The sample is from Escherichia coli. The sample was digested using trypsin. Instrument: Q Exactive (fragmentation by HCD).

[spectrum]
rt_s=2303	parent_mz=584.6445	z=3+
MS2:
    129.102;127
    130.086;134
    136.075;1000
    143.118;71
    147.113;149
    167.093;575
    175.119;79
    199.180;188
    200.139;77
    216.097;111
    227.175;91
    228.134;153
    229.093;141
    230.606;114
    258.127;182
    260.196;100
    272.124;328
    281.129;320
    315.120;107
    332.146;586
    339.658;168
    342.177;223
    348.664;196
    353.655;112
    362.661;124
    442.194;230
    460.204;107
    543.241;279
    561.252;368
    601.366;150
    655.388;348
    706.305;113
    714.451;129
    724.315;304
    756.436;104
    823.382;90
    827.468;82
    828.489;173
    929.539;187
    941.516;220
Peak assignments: y1-H2O at 129.102, y1-NH3 at 130.086, immonium Y at 136.075, y1 at 147.113, a1 at 167.093, internal-LI-CO at 199.180, internal-NL-CO at 200.139, internal-TN at 216.097, internal-LI at 227.175, internal-NL at 228.134, internal-NN at 229.093, b3++ at 230.606, y2 at 260.196, b4-H2O++ at 272.124, b4++ at 281.129, b2 at 332.146, internal-NLN at 342.177, b5-H2O++ at 353.655, b5++ at 362.661, b3-H2O at 442.194, b3 at 460.204, b4-H2O at 543.241, b4 at 561.252, y5 at 601.366, b5-H2O at 706.305, y6 at 714.451, b5 at 724.315, b6 at 823.382, y7 at 828.489, y8 at 929.539
Proposed sequence: [+57.0215]-HHQTYVTNLNNLIK (toss-up, 50%); alternatively HH[+57.0215]QTYVTNLNNLIK (long shot, 10%); alternatively H[+57.0215]HQTYVTNLNNLIK (long shot, 10%); alternatively another sequence or form (long shot, 30%)
The fragments leave the site open.
Measured neutral mass: 1750.912 Da